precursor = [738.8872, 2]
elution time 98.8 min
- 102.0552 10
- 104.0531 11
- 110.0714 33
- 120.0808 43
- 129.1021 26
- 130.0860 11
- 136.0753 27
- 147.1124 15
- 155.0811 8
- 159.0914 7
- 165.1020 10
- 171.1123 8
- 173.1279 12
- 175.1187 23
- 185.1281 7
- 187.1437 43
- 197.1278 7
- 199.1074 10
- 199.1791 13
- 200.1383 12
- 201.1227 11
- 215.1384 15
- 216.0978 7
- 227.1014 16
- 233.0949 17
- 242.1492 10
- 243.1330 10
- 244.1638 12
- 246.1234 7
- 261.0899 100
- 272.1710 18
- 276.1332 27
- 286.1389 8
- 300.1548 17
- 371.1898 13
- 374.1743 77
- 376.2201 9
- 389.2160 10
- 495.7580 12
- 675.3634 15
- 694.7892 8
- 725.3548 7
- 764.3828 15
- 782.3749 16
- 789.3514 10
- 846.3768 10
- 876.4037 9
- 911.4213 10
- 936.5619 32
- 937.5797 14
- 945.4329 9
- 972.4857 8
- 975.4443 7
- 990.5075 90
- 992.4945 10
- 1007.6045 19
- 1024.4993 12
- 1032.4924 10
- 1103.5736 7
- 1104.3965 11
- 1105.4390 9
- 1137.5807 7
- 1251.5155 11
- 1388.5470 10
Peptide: MELLPETSSLTQK 0.90
Monoisotopic mass: 1475.7541 Da
Precursor error: +3.9 ppm
Matched intensity: 34%
Bond coverage: 5 of 12
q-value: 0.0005
Source protein: Cilia- and flagella-associated protein 36 (Cfap36, Q8C6E0)
Protein positions: 231-243
Organism: Mus musculus
Order not shown by the fragments: M1-E2, P5-L10, T11-Q12
Labelled peaks: Imm-E (102.0552), Imm-M (104.0531), y_1-H2O (129.1021), y_1-NH3 (130.0860), y_1 (147.1124), a_2 (233.0949), b_2 (261.0899), b_3 (374.1743), y_3 (376.2201), y_9²⁺ (495.7580), y_9 (990.5075)

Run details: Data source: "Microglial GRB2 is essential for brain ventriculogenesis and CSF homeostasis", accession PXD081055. The specimen is from Mus musculus. The study asks how loss of the adaptor protein GRB2 in microglia affects brain development and cerebrospinal fluid homeostasis. Whole brains from control (Grb2 fl/fl) mice and hydrocephalic mice with microglia-specific Grb2 deletion (Cx3cr1-Cre Grb2 fl/fl) were compared by label-free proteomics. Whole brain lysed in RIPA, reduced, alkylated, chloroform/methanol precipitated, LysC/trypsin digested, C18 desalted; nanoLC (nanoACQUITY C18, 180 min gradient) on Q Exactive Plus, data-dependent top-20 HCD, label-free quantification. The sample: material: whole brain; genotype: wild type (Grb2 fl/fl control). Protein cleavage by trypsin. Instrument: Q Exactive Plus (fragmentation by HCD).